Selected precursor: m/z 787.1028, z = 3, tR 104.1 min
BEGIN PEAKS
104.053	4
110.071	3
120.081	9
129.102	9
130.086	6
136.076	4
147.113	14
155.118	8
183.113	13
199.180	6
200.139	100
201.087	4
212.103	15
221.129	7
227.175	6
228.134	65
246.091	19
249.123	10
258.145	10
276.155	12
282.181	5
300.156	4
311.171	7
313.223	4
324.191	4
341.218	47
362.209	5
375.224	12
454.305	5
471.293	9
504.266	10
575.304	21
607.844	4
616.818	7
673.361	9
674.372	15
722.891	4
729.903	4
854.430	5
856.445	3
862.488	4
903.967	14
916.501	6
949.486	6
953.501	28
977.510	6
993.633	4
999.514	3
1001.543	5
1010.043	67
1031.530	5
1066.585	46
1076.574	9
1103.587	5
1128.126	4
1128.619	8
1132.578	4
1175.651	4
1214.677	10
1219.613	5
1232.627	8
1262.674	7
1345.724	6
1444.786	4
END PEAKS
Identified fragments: y1 +K (147.11) | y2 +E (276.16) | y3 +V (375.22) | y4 +E (504.27) | y5 +A (575.30) | y6 +V (674.37) | y8 +EL (916.50) | y9 +D (1031.53) | y10 +T (1132.58) | y11 +S (1219.61) | y15²⁺ (854.43) | y16²⁺ +V (903.97) | y17²⁺ +V (953.50) | y18²⁺ +L (1010.04) | y19²⁺ +I (1066.59) | b2 +NL (228.13) | b3 +I (341.22) | b4 +L (454.31) | y1-H2O (129.10) | y1-NH3 (130.09) | y2-H2O (258.15) | b3-NH3 (324.19) | a2 (200.14) | a3 (313.22) | int(LI-CO) (199.18) | int(AE) (201.09) | int(LI) (227.18) | int(VAE) (300.16) | Imm-F (120.08)
Best candidate: NLILVVRGQFSTDELVAEVEK
Posterior probability: 99%
Modified residues: none
Molecular formula: C105H175N27O34
Monoisotopic mass: 2358.2795 Da
Intensity explained: 70%
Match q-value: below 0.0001
Order not shown by the fragments: N1-L2, R7-F10, E14-L15

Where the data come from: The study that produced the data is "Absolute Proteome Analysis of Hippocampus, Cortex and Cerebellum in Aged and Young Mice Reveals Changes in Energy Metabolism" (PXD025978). The sample was sourced from Mus musculus. Recorded for this sample: strain: C57BL/10J; extract: SDS lysate, MED FASP LysC and trypsin digest. Digestion: trypsin. Mass spectrometer Q Exactive HF, fragmentation HCD.